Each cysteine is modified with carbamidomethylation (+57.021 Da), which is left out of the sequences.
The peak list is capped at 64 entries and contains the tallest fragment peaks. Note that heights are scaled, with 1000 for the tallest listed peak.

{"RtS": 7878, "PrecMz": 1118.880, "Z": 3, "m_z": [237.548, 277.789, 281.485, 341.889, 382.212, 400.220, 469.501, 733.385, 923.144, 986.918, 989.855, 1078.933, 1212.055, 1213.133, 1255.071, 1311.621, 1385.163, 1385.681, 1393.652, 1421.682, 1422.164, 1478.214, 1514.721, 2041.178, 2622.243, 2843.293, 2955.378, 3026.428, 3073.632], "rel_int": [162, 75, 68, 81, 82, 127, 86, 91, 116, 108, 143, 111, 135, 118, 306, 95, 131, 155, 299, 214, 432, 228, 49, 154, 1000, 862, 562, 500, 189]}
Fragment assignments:
m/z 1255.07: y(22)²⁺
m/z 2622.24: y(23)
m/z 1311.62: y(23)²⁺
m/z 1421.68: y(25)²⁺
m/z 2955.38: y(26)
m/z 1478.21: y(26)²⁺
m/z 400.22: b(5)
m/z 733.39: b(8)
m/z 3026.43: b(28)
m/z 382.21: b(5)-H2O
Ranking:
1) ASAVALGYLSDEEFDAWVRPELMVGSMTPGR (confidence 60%)
2) something else (confidence 40%)

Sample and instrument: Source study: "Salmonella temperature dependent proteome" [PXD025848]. Species: Salmonella enterica subsp. enterica serovar Typhimurium str. 14028S. Experimental condition: strain: 14028s (NCTC 12023); genotype: wild type; material: whole cell lysate; treatment: growth temperature 20 °C; medium: LB medium. The digest was prepared with trypsin. Analysis was carried out on Q Exactive.